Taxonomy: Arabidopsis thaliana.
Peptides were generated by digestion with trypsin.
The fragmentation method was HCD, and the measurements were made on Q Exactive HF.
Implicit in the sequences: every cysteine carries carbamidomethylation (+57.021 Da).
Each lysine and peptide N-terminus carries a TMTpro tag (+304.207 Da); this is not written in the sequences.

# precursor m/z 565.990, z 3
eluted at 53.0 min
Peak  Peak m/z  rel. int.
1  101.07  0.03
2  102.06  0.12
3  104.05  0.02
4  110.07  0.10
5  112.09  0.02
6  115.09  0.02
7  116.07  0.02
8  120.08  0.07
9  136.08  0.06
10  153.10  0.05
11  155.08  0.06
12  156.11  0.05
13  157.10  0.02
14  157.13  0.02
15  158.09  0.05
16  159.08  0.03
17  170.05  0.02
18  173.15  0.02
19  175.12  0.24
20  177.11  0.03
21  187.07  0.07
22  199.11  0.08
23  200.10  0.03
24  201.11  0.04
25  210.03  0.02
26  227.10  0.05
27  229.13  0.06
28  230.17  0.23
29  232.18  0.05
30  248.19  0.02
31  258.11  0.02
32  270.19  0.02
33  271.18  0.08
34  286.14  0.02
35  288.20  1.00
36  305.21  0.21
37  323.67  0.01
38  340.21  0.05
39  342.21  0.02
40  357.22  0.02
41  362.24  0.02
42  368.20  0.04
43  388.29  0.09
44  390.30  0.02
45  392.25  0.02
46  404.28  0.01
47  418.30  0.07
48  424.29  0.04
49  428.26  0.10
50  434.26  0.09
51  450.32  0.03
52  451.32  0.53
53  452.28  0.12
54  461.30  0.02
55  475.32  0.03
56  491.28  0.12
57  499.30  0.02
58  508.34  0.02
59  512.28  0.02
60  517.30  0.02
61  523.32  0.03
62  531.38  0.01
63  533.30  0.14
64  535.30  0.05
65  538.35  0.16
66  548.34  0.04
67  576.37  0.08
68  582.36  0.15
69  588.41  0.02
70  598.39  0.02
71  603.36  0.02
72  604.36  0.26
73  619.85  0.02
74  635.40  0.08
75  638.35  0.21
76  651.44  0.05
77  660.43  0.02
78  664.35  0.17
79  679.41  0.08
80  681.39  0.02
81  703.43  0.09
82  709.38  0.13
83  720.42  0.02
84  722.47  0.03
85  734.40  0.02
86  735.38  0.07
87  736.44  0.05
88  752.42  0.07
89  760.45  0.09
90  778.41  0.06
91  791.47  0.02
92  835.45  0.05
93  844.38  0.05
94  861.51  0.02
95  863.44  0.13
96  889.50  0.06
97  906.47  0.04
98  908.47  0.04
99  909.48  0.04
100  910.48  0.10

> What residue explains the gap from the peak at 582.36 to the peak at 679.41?
The distance between the peaks is 97.05, which fits the residue mass of proline (P), 97.05.

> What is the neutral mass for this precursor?
M = (m/z − 1.00728) × 3 = 1694.948 Da.

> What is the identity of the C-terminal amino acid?
Residue: lysine (K).

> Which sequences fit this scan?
{"EGIVGEAGPMK": 0.99}

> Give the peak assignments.
y1+ = 451.32, y2+ = 582.36, y3+ = 679.41, y3++ = 340.21, y4+ = 736.44, b1+ = 434.26, b2+ = 491.28, b3+ = 604.36, b4+ = 703.43, b5+ = 760.45, b6+ = 889.50, a3+ = 576.37, a6+ = 861.51, internal GEA = 258.11, internal VGE = 286.14, imm(E) = 102.06, imm(M) = 104.05, whole tag = 305.21

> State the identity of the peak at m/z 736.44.
mz=736.44; ion=y4+; description=the last 4 residues (GPMK), charge 1+

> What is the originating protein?
SIT4 phosphatase-associated family protein (At3g45190, F4J5I0), residues 743 to 753 (not unique: other genes encoding it, 3).